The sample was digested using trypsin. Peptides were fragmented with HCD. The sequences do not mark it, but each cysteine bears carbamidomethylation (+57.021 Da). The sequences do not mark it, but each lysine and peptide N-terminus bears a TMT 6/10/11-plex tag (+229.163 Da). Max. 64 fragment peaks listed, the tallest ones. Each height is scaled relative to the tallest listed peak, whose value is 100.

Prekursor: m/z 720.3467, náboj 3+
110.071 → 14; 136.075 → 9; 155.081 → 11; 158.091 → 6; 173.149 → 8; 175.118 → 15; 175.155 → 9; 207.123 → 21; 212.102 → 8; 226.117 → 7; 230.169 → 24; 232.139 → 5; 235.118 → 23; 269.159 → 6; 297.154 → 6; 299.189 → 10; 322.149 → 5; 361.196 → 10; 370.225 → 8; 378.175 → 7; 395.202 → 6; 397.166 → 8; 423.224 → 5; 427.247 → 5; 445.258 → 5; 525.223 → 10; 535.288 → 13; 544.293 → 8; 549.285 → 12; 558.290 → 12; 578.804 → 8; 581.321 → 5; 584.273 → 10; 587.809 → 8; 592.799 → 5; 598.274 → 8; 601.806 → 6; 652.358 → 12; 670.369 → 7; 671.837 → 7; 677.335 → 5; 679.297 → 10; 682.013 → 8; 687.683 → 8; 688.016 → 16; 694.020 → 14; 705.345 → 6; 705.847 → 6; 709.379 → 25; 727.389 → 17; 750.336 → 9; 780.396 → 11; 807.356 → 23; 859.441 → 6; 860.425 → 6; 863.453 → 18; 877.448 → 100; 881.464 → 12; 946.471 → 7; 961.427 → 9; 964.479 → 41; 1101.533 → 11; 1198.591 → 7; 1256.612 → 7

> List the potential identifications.
S(+79.97)AGPGAGPGPHSPGAASVYGR - firm

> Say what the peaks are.
877.448 [y9], 964.479 [y10], 709.379 [b7-H3PO4], 230.169 [intact tag], 235.118 [internal PH], 807.356 [b7], 207.123 [internal PH-CO], 863.453 [b9-H3PO4], 688.016 [prec-H3PO4+++ isotope], 175.118 [y1], 110.071 [imm. H], 652.358 [b6-H3PO4], 549.285 [b11-H3PO4++], 155.081 [internal GP], 1101.533 [y11], 780.396 [y8], 679.297 [b5], 525.223 [b3], 136.075 [imm. Y], 961.427 [b9], 750.336 [b6], 370.225 [b2-H3PO4], 212.102 [internal GPG], 687.683 [prec-H3PO4+++], 598.274 [b11++], 397.166 [b1], 946.471 [y10-H2O], 1198.591 [y12], 226.117 [internal AGP], 378.175 [y3-NH3], 297.154 [internal PGAA], 860.425 [y9-NH3], 395.202 [y3], 705.847 [y15++ isotope], 705.345 [y15++], 158.091 [y1-NH3], 859.441 [y9-H2O], 592.799 [b12-H3PO4++], 427.247 [b3-H3PO4], 232.139 [y2], 581.321 [b5-H3PO4], 322.149 [internal PHS]

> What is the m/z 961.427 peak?
m/z 961.427 is identified as b9, representing the first 9 residues (SAGPGAGPG), charge 1+.

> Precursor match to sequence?
Theoretical m/z = 720.3459, thus error = +1.1 ppm.

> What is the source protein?
Uncharacterized protein (CHLRE_12g497200v5, A8JGM3), residues 414 to 434.

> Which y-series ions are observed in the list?
y1, y2, y3, y8, y9, y10, y11, y12 and y15.